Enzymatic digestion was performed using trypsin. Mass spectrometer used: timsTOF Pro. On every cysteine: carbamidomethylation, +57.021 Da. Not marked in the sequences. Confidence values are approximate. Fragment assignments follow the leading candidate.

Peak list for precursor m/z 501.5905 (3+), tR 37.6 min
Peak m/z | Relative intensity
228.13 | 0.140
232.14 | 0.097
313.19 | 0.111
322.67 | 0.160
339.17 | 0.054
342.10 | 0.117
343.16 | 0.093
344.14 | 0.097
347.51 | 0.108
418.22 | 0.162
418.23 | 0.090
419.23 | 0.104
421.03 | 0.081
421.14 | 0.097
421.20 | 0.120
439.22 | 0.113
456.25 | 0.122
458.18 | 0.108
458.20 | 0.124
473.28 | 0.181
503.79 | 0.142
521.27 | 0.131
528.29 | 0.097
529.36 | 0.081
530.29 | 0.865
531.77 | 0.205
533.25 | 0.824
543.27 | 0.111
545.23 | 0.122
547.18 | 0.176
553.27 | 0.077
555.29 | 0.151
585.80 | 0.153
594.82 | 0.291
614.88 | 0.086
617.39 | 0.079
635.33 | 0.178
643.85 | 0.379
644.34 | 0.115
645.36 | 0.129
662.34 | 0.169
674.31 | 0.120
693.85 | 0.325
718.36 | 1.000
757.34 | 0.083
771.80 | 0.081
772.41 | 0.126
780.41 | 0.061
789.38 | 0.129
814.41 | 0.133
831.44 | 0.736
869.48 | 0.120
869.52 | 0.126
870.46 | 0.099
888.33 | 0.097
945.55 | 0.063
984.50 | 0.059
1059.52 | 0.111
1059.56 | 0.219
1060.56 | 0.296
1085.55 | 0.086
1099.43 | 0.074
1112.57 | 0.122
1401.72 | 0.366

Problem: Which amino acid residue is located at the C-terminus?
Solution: Arginine (R)

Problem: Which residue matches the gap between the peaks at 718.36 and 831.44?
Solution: The two peaks differ by 113.08; this matches leucine or isoleucine (L/I), residue mass 113.08.

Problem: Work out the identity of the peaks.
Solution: y3 +WGR = 418.22, y4 +D = 533.25, y6 +GK = 718.36, y7 +I = 831.44, y9 +DI = 1059.56, y9 2+ = 530.29, y11 2+ +VQ = 643.85, y12 +D = 1401.72, b10 = 1085.55, b10 2+ = 543.27, y5-NH3 2+ = 322.67, y7-NH3 = 814.41, y9-H2O 2+ = 521.27, y10-NH3 2+ = 585.80, y11-NH3 2+ = 635.33, internal VQ = 228.13, internal DVQ = 343.16, internal VQDI = 456.25

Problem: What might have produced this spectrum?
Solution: TDVQDIIGKDWGR - near certain, 99%

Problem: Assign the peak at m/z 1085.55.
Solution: The annotation at m/z 1085.55 is b10, which stands for the first 10 residues (TDVQDIIGKD), charge 1+.

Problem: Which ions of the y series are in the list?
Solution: y3, y4, y6, y7, y9, y11 and y12.